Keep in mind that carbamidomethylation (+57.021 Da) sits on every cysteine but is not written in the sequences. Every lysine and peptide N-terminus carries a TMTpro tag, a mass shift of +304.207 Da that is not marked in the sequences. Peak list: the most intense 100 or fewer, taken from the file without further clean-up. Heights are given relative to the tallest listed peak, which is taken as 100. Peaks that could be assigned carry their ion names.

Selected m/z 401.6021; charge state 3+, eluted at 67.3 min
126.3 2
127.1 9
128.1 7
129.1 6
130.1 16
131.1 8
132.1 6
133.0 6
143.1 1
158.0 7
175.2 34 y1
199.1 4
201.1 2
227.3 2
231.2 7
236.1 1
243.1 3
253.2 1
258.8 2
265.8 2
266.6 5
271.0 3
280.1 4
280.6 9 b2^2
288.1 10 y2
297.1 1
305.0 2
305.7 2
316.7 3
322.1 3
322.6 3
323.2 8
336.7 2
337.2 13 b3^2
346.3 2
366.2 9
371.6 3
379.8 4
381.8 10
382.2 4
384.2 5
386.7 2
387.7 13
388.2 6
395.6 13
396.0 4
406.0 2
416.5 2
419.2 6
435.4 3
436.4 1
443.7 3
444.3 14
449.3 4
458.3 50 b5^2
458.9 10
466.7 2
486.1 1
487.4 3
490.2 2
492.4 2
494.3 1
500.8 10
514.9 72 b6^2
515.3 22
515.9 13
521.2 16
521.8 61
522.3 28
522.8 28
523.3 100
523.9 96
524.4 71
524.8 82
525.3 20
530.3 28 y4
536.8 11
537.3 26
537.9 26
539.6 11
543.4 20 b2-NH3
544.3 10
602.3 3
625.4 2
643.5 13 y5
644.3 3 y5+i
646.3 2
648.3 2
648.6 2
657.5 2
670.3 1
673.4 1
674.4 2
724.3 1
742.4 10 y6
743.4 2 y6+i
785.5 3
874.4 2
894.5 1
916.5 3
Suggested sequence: RVLELLR [favoured] / RVIELLR [outside chance]
The I/L forms fit the peaks equally well.

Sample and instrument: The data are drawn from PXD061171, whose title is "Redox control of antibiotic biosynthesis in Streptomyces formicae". The origin of the sample is Streptomyces formicae. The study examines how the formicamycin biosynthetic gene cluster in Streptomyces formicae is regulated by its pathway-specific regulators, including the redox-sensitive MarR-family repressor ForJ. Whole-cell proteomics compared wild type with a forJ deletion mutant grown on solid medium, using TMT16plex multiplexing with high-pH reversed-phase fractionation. Conditions of this sample: material: whole-cell biomass; medium: SFM agar; time: 5 days growth. Digestion of the proteins employed trypsin. Spectra were recorded on Orbitrap Eclipse using CID fragmentation. Fragment m/z values are accurate only to about 0.5.